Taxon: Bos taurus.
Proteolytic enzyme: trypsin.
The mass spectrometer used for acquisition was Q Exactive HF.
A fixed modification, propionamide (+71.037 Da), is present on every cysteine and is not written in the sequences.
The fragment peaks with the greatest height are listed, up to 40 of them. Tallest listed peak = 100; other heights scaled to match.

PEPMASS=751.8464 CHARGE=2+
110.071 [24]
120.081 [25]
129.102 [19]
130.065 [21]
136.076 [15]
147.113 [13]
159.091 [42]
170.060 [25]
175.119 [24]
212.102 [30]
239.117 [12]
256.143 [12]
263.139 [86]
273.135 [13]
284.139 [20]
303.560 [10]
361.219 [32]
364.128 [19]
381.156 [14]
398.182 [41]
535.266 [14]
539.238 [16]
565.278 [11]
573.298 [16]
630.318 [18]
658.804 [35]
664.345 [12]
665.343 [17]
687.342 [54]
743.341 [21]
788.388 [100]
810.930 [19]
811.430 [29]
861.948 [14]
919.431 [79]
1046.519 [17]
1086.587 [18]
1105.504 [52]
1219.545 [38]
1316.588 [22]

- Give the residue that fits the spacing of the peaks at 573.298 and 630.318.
  A residue mass of 57.021, that of glycine (G), matches the observed gap of 57.020.

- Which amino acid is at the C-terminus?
  Arginine, R.

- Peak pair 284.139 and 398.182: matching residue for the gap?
  The gap amounts to 114.043; the matching residue is asparagine (N) at residue mass 114.043.

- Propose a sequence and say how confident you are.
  {"WPNWMTGGPDSVR": 0.99}

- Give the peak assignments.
  175.119 (y1) | 361.219 (y3) | 573.298 (y5) | 630.318 (y6) | 687.342 (y7) | 788.388 (y8) | 919.431 (y9) | 1105.504 (y10) | 1219.545 (y11) | 658.804 (y12(2+)) | 284.139 (b2) | 398.182 (b3) | 381.156 (b3-NH3) | 256.143 (a2) | 212.102 (int PN) | 159.091 (imm. W)